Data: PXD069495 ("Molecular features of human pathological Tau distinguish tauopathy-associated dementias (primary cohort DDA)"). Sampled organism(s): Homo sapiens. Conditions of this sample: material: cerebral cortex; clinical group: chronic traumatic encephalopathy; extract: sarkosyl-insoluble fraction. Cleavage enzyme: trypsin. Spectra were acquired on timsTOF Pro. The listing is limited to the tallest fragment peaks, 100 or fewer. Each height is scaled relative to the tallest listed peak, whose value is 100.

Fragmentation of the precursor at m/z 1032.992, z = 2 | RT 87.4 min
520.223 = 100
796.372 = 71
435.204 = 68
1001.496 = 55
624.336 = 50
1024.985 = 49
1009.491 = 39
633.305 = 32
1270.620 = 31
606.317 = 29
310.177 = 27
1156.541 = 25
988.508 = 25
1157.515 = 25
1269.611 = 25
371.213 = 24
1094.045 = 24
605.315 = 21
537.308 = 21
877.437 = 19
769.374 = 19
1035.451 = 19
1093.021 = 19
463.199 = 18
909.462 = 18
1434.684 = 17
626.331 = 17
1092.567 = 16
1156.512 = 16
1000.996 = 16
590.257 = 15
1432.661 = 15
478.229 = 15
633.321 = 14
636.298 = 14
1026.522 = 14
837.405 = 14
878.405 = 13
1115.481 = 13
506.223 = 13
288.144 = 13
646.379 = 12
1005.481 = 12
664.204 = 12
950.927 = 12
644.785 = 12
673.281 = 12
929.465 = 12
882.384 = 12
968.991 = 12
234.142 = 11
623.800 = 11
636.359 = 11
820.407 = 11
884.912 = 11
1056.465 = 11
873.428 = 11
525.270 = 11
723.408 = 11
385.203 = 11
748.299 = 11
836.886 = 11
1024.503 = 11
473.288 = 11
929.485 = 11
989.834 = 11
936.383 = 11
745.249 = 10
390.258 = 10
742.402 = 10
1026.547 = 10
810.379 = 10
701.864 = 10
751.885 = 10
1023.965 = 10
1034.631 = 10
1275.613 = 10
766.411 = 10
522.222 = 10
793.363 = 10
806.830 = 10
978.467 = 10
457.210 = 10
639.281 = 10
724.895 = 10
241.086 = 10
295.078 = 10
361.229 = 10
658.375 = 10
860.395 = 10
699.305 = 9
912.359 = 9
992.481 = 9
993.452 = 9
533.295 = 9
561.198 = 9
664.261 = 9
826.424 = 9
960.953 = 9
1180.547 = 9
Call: (+27.99)-VMGFGLYLM(+15.99)DGNVSNIYK
Reliability: probable, 90%
Modified residues: formylation on the N-terminus and oxidation on M9
Chemical formula: C93H141N21O28S2
Theoretical neutral mass: 2063.9696 Da
Explained intensity: 40%
Cleavages seen: 10 of 17
Protein match: Cytoplasmic FMR1-interacting protein 2 (CYFIP2, Q96F07)
Residues: 266-283
Species: Homo sapiens
Order not fixed by the main ion series: V1-F4, D10-N12, N15-I16, Y17-K18
Identified fragments:
310.177 y2
435.204 a4
463.199 b4
478.229 SNIY internal
520.223 b5
537.308 y4
605.315 a6
606.317 y5-H2O
624.336 y5
633.305 b6
723.408 y6
796.372 b7
820.407 y7-NH3
877.437 y8-NH3
909.462 b8
960.953 y17-NH3++
992.481 y9-NH3
1000.996 precursor-CH4SO++
1009.491 y9
1156.541 y10
1269.611 y11
1270.620 y11 isotope
1432.661 y12